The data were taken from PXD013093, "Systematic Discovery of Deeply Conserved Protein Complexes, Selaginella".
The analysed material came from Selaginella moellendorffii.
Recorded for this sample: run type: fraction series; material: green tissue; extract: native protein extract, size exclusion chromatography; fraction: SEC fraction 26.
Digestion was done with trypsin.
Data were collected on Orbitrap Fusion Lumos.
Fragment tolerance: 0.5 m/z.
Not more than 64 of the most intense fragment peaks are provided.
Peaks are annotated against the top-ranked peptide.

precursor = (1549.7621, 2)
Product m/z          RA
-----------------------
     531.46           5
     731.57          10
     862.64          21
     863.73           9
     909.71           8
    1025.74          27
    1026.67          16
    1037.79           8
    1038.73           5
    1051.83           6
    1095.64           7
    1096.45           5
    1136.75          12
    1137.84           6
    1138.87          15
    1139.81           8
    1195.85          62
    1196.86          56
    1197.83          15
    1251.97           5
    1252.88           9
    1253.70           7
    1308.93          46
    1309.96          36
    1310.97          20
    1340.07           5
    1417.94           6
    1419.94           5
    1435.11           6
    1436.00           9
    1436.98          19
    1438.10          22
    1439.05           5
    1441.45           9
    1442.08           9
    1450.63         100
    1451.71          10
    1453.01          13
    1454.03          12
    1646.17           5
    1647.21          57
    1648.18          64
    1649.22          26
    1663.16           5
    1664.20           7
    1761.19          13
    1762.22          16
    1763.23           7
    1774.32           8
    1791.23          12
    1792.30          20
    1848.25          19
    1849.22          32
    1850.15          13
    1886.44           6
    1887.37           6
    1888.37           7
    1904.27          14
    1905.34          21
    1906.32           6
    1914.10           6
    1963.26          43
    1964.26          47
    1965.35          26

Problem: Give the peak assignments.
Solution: 531.46: y4, 731.57: y6 +AE, 862.64: y7 +M, 1025.74: y8 +Y, 1138.87: y9 +L, 1195.85: y10 +G, 1308.93: y11 +L, 1436.98: y12 +Q, 1647.21: y14 +PL, 1761.19: y15 +N, 1848.25: y16 +S, 1963.26: y17 +D, 909.71: b8, 1037.79: b10 +GA, 1136.75: b11 +V, 1251.97: b12 +D, 1453.01: b14 +SN, 1663.16: b16 +PL, 1791.23: b17 +Q, 1904.27: b18 +L, 1419.94: y12-NH3, 1646.17: b16-NH3, 863.73: y7 isotope, 1026.67: y8 isotope, 1038.73: b10 isotope, 1137.84: b11 isotope, 1139.81: y9 isotope, 1196.86: y10 isotope, 1309.96: y11 isotope, 1454.03: b14 isotope, 1648.18: y14 isotope, 1664.20: b16 isotope, 1762.22: y15 isotope, 1964.26: y17 isotope

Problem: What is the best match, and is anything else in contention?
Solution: LSPFSDYVGAVDSNPLQLGLYMAEELNR - 99%

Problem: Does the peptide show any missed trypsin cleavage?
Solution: No missed cleavages.

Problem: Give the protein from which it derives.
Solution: NADH:flavin oxidoreductase/NADH oxidase N-terminal domain-containing protein (SELMODRAFT_103671, D8RXF9), residues 252 to 279 (other genes whose proteins hold it: 1).

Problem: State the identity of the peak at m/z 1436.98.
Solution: The ion y12 gives the peak at m/z 1436.98; it corresponds to the last 12 residues (QLGLYMAEELNR), charge 1+.